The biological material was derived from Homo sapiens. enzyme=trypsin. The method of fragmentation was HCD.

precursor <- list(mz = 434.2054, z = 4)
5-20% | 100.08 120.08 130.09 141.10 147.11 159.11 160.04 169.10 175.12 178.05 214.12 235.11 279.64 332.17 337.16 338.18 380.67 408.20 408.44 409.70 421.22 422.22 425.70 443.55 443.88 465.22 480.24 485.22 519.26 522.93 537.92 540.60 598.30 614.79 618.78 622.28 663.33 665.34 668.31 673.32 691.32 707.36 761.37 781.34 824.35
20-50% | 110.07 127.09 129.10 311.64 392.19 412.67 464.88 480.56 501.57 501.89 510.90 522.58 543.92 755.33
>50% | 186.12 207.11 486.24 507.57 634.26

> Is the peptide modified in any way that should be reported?
Yes, it carries oxidation on M12.

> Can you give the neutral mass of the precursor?
The expression (m/z − 1.00728) × 4 evaluates to 1732.792 Da.

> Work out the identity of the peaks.
y1 +R = 175.12 | y2 +Y = 338.18 | y3 +M(ox) = 485.22 | y4 +H = 622.28 | y4^2 = 311.64 | y6 +SD = 824.35 | y6^2 = 412.67 | y10^2 = 618.78 | y11^3 +R = 464.88 | y12^3 +Q = 507.57 | y13^3 +V = 540.60 | b2 +NV = 214.12 | y3-CH4SO = 421.22 | y4-CH4SO^2 = 279.64 | y6-CH4SO^2 = 380.67 | b6-NH3 = 707.36 | a2 = 186.12 | immonium H = 110.07

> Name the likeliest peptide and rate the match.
{"NVQRPESVSDHM(ox)YR": "99%"}

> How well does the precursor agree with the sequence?
The theoretical m/z is 434.2061, which gives an error of -1.5 ppm.